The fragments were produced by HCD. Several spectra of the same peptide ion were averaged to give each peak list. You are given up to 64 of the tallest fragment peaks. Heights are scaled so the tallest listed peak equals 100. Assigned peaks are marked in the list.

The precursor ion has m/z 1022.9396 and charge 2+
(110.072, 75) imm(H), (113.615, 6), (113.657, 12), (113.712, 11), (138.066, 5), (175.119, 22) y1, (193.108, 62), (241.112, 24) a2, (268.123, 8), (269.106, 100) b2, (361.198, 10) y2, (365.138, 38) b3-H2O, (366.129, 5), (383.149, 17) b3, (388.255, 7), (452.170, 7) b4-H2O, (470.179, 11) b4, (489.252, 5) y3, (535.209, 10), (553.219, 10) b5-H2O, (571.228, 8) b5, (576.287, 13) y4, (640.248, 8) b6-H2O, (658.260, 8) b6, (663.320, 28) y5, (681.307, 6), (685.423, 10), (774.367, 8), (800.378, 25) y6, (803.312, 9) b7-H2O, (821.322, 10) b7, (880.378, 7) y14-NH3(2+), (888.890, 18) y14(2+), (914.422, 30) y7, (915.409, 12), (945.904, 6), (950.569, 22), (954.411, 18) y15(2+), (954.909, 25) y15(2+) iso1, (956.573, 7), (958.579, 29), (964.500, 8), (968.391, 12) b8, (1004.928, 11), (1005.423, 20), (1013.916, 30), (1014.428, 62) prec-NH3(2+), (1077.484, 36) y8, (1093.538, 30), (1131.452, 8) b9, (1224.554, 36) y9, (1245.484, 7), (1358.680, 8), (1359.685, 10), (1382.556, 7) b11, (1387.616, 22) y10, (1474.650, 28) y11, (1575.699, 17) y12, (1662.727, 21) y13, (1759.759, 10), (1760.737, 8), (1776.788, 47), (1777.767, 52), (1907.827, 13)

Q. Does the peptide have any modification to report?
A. No, nothing to report.

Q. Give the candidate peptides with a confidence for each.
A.
1) HMNSTSYFYNHSSQWR	99%